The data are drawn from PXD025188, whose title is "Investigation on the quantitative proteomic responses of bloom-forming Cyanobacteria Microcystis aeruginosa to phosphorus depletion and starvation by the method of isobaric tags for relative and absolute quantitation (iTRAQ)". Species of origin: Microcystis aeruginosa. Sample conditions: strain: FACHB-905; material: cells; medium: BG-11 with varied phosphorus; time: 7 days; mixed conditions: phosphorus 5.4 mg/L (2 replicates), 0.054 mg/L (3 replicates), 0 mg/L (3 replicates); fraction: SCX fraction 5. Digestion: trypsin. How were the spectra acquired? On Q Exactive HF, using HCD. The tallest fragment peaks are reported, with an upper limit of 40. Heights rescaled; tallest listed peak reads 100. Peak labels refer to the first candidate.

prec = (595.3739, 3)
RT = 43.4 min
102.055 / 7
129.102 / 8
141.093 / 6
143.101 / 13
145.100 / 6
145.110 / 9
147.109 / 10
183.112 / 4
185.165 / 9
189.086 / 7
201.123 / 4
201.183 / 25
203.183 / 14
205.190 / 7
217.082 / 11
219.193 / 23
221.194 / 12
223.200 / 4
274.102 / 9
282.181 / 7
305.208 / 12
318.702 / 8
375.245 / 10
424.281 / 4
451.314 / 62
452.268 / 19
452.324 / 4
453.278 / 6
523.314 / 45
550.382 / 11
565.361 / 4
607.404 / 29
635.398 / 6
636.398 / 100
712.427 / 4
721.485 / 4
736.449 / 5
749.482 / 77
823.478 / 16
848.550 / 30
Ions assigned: 451.314 [y1 +K(itraq8)], 550.382 [y2 +V], 607.404 [y3 +G], 736.449 [y4 +E], 823.478 [y5 +S], 523.314 [b2 +(itraq8)-FA], 636.398 [b3 +L], 749.482 [b4 +I], 848.550 [b5 +V], 424.281 [a1], 721.485 [a4], 183.112 [int IS-H2O], 189.086 [int SE-CO], 201.123 [int IS], 217.082 [int SE], 274.102 [int SEG], 102.055 [immonium E], 305.208 [intact tag]
Rank 1: (itraq8)-FALIVISEGVK(itraq8)
Reliability: confident
Modified residues: an iTRAQ 8-plex tag on the N-terminus and an iTRAQ 8-plex tag on K11; Calculated mass: 1783.1069 Da; Matched intensity: 67%; Bonds covered: 9 of 10; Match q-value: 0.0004; Organism: Microcystis aeruginosa; Stretches of unproven order: F1-A2